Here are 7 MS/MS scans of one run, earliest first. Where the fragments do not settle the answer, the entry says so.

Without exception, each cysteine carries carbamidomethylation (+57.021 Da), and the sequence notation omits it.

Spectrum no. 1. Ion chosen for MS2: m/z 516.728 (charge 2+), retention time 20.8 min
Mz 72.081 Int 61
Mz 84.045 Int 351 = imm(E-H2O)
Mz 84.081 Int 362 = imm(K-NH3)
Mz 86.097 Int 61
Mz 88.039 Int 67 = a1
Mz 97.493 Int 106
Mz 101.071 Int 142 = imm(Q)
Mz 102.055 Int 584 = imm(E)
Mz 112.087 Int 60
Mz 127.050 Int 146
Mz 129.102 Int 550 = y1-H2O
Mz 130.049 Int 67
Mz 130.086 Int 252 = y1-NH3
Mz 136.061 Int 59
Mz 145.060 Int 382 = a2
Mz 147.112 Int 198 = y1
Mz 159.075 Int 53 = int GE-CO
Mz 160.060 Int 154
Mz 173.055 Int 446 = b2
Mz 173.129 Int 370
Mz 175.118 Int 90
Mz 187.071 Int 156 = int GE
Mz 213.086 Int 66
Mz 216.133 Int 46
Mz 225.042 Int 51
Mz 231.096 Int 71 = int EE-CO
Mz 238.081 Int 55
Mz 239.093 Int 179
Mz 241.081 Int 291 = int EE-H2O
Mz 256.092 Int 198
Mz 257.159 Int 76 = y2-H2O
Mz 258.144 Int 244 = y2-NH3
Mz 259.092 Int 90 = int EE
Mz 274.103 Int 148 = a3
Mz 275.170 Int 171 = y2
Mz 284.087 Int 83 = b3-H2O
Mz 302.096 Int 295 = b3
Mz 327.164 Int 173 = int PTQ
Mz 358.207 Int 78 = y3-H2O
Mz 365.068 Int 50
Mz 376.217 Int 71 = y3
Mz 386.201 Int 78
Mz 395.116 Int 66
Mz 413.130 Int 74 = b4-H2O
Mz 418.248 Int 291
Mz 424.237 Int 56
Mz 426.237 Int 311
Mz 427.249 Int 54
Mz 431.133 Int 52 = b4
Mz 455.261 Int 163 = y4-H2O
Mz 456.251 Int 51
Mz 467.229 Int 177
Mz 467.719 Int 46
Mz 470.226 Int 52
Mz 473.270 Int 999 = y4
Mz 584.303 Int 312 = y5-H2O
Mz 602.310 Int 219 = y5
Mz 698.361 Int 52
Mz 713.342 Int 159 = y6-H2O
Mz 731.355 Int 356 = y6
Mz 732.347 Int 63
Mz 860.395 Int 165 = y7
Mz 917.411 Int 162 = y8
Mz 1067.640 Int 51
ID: DGEEEPTQK
Probability correct: 99%
Other candidates: none
Modified residues: none

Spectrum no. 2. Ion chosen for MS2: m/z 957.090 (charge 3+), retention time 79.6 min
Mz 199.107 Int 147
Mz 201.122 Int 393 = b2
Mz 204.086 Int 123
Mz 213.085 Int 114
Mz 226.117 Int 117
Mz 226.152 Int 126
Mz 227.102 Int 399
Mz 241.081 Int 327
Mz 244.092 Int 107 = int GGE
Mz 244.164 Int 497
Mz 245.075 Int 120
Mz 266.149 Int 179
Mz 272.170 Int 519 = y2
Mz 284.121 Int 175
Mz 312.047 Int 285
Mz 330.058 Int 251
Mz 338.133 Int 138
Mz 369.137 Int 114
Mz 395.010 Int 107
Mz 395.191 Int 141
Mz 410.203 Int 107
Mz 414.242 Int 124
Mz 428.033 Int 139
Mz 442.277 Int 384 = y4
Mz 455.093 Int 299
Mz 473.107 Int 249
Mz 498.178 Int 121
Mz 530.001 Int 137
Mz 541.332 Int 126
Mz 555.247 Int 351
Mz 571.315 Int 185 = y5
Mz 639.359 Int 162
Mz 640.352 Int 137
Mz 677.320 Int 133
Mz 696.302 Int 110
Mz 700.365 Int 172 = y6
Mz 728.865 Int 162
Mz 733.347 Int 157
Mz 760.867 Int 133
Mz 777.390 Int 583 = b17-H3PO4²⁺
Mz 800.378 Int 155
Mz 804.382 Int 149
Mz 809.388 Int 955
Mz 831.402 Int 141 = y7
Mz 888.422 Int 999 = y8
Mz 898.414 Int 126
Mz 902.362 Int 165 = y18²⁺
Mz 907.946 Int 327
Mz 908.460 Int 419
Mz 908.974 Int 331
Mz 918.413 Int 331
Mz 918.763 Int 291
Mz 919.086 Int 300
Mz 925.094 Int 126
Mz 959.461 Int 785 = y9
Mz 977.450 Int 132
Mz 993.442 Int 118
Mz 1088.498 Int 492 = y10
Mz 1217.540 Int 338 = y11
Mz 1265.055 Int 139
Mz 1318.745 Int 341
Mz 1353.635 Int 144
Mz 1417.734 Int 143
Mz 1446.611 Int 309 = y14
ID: SLSSS[Phospho]PVKKANGGEGGDEEAGMEEAVPR picked at isotope +1
Probability correct: 40%
Other candidates: SLS[Phospho]SSPVKKAN[Deamidated]GGEGGDEEAGMEEAVPR 25%; SLSS[Phospho]SPVKKANGGEGGDEEAGMEEAVPR picked at isotope +1 10%; SLS[Phospho]SSPVKKANGGEGGDEEAGMEEAVPR picked at isotope +1 10%

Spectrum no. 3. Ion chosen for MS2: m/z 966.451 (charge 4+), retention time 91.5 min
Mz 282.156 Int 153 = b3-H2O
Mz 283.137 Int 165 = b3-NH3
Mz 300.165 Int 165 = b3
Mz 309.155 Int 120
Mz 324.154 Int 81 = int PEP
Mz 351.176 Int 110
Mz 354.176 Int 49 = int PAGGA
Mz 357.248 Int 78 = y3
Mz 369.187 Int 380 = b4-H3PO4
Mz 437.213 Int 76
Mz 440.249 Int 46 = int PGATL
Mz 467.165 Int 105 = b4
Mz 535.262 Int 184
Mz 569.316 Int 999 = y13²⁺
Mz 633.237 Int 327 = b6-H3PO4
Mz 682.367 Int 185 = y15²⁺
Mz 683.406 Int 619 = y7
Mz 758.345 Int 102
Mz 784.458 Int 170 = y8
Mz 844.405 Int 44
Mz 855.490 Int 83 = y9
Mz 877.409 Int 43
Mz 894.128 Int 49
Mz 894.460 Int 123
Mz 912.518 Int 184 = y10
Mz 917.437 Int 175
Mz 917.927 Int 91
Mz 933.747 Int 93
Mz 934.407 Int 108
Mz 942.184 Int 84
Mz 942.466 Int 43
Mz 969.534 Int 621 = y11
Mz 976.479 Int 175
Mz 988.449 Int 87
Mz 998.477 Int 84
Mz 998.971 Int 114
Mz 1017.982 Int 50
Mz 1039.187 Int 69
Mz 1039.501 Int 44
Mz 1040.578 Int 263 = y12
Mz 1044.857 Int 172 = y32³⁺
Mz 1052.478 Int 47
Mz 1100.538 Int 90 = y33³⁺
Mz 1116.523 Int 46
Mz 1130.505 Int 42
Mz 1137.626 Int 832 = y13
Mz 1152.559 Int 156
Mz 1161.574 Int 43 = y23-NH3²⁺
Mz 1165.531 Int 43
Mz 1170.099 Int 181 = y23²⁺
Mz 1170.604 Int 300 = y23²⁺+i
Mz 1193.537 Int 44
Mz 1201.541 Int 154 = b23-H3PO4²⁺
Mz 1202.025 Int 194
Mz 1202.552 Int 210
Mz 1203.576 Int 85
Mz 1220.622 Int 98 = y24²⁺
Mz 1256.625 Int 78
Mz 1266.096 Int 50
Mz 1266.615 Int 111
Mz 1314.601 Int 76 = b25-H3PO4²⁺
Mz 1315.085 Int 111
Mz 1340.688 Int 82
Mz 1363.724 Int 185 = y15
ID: GNKS[Phospho]PS[Phospho]PPDGSPAATPEIRVN[Deamidated]HEPEPAGGATPGATLPK
Probability correct: 90%
Other candidates: none
Modified residues: phosphorylation on S4, phosphorylation on S6 and deamidation on N21

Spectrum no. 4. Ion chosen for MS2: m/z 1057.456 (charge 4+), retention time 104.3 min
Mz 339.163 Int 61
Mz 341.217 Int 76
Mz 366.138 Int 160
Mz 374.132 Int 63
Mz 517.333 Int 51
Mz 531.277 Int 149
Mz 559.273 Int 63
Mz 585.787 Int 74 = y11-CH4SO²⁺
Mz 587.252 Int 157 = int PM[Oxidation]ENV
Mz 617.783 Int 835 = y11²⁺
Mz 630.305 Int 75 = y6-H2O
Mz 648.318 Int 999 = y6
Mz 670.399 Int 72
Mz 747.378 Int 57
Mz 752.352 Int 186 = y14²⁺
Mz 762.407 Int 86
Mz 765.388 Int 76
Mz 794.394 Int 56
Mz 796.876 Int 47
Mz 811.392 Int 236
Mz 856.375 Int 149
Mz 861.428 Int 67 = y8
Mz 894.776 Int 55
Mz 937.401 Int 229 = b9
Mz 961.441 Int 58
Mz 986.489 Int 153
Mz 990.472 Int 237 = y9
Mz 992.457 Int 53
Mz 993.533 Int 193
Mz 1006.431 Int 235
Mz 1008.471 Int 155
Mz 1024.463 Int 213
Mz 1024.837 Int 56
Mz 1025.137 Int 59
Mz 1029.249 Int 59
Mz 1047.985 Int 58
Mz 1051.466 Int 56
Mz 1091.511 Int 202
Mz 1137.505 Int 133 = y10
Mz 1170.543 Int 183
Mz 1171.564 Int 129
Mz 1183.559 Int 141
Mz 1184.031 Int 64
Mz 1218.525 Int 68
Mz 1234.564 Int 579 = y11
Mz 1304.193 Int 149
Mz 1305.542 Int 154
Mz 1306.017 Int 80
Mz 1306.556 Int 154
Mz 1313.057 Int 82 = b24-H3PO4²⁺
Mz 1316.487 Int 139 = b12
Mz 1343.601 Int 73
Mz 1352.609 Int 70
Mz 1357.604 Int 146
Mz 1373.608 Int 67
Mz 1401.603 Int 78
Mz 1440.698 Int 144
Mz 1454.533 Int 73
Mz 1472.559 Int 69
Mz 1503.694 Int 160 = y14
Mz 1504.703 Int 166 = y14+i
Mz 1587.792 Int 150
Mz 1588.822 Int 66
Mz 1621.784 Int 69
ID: SVYSDRGGDS[Phospho]PDSS[Phospho]PEEQKSVIEIPTAPM[Oxidation]ENVPSTESK picked at isotope +1
Probability correct: 60%
Other candidates: SVYSDRGGDS[Phospho]PDSSPEEQKS[Phospho]VIEIPTAPM[Oxidation]ENVPSTESK picked at isotope +1 20%
Localization is not certain.

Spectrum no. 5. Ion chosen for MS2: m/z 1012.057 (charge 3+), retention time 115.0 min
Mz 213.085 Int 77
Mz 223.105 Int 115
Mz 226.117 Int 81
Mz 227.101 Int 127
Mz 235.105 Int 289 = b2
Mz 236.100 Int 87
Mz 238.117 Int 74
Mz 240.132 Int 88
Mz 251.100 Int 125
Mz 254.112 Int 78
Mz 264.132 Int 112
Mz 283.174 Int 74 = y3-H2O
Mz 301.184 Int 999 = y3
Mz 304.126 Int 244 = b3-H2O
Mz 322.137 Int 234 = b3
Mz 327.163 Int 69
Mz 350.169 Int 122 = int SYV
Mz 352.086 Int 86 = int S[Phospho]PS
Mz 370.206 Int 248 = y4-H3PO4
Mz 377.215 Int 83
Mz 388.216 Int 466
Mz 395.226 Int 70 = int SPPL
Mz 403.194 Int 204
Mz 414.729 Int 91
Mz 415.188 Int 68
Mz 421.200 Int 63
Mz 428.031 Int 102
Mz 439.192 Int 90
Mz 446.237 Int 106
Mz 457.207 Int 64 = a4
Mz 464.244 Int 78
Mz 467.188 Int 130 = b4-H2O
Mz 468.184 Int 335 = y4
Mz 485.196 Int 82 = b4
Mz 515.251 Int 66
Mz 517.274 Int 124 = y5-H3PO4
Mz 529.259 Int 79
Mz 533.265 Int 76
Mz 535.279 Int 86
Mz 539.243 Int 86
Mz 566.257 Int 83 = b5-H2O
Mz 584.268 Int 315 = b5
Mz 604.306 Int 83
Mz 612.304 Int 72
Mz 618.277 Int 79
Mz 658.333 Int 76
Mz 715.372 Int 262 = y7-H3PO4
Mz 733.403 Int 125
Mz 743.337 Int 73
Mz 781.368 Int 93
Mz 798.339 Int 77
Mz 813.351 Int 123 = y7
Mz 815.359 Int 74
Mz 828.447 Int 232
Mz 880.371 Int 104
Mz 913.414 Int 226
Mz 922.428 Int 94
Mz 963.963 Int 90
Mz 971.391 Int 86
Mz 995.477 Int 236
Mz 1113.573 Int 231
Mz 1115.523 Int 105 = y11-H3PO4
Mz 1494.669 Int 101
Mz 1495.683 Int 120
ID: AYSYVASSSPPLS[Phospho]PS[Phospho]S[Phospho]PSESPTFS[Phospho]PGK
Probability correct: 70%
Other candidates: AYSYVASSS[Phospho]PPLS[Phospho]PSS[Phospho]PSESPT[Phospho]FSPGK 5%
Localization is not certain.

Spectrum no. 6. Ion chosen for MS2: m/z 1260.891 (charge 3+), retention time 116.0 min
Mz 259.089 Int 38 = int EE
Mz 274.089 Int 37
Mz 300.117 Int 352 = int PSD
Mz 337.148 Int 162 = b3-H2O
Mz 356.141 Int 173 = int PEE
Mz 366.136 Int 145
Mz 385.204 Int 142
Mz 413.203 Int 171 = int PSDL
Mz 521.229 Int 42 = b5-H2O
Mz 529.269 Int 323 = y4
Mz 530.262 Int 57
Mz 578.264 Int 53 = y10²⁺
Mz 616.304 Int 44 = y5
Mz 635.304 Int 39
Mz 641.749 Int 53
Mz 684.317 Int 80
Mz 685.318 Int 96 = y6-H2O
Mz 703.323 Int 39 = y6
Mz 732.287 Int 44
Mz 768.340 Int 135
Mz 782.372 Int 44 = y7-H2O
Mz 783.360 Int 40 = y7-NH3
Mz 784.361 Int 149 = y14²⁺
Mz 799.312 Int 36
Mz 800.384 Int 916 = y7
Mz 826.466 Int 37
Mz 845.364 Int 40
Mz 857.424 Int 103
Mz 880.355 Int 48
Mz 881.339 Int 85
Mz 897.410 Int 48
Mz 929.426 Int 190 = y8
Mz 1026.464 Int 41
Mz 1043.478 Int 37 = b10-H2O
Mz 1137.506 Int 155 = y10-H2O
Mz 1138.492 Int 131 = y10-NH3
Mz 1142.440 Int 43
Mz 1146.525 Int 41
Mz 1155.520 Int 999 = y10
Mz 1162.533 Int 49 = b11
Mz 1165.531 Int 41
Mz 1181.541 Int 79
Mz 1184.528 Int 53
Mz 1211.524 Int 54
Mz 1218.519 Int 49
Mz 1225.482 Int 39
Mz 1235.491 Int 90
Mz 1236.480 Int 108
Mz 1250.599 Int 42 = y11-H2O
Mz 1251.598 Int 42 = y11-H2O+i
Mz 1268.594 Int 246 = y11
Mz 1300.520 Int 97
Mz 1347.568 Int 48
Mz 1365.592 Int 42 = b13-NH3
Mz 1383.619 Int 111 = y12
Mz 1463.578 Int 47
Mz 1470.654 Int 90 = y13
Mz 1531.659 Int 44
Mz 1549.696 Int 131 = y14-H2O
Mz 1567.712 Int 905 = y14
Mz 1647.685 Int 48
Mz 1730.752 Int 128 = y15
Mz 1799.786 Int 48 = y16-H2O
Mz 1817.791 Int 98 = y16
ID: EPQPSPPAQETGYS[Phospho]TLAQSYPSDLPEEPSSPQER picked at isotope +1
Probability correct: 25%
Other candidates: EPQPS[Phospho]PPAQETGYSTLAQSYPSDLPEEPSSPQER picked at isotope +1 20%; EPQPSPPAQETGYSTLAQS[Phospho]YPSDLPEEPSSPQER picked at isotope +1 15%; EPQPSPPAQETGYST[Phospho]LAQSYPSDLPEEPSSPQER picked at isotope +1 15%
Localization is not certain.

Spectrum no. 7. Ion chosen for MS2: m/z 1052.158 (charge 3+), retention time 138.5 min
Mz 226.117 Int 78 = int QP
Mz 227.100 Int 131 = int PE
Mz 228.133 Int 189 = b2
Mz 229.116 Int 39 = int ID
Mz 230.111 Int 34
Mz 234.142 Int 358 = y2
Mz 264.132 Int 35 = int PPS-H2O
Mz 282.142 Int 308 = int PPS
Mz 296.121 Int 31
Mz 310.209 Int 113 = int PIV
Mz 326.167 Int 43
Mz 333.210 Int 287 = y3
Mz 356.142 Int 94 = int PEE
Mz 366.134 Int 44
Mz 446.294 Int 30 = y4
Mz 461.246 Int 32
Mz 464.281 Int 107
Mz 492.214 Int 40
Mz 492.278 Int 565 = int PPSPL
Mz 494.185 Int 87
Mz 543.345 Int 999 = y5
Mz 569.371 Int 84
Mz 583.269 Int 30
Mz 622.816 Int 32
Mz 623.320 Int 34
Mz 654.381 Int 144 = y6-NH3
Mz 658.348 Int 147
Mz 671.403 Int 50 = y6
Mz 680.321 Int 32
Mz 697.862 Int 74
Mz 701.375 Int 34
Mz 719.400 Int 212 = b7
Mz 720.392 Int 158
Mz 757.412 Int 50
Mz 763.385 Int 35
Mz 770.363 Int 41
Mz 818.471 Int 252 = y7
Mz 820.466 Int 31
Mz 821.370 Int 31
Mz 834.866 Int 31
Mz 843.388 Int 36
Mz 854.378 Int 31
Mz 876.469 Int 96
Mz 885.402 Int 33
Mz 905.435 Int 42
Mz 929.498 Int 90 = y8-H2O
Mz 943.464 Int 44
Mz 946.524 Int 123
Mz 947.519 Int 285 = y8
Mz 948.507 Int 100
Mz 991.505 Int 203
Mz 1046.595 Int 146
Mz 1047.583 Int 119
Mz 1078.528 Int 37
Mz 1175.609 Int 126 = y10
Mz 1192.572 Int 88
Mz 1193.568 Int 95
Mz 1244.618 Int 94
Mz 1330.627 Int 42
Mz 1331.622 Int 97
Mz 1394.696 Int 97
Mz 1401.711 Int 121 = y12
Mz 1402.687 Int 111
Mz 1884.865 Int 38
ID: VQPPSPLPS[Phospho]S[Phospho]IDSNSSPEEVQ[Deamidated]FQPIVSK
Probability correct: 65%
Other candidates: VQPPSPLPSSIDSNS[Phospho]S[Phospho]PEEVQFQPIVSK picked at isotope +1 5%; VQPPSPLPS[Phospho]SIDSNSS[Phospho]PEEVQFQPIVSK picked at isotope +1 5%

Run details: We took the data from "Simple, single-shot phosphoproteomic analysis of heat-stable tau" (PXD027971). Species listed for the study: Macaca mulatta and Rattus norvegicus. Sample conditions: material: dorsolateral prefrontal cortex; time: 7 years of age; age group: young; extract: heat-stable fraction, TiO2 phosphopeptide enrichment. Protein digestion was performed with trypsin. Acquisition instrument: Q Exactive.